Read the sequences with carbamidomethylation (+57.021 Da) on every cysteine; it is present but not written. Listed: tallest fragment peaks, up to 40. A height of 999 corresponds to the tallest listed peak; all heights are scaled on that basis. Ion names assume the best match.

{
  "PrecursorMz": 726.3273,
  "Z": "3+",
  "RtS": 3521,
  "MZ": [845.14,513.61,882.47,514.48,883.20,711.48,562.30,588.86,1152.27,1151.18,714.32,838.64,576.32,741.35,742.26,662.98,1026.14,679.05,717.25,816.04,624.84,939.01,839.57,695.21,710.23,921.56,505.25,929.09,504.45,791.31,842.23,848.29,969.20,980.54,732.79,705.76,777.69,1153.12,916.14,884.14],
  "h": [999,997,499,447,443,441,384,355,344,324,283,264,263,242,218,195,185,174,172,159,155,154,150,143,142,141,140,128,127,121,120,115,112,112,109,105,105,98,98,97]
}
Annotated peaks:
513.61  y9^2
576.32  b10^2
624.84  b11^2
679.05  y6
695.21  b6
791.31  y14^2
842.23  y7
916.14  b16^2
921.56  y16^2
929.09  y8
980.54  b17^2
1026.14  y9
1151.18  b10
Assignment: GDYFLVGHDFPSYM(+15.99)DAQAK (confidence 99%)
Calculated monoisotopic mass: 2175.9572 Da
Precursor mass error: +1.3 ppm
Intensity explained: 30%
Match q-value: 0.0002
Order not shown by the fragments: G1-Y3, F4-L5, G7-F10, M14-A16, A18-K19

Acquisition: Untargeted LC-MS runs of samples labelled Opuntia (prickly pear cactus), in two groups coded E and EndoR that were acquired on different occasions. Digest: trypsin. Precursor fragmentation: CID. Low-resolution MS/MS; allow 0.5 m/z on fragment masses.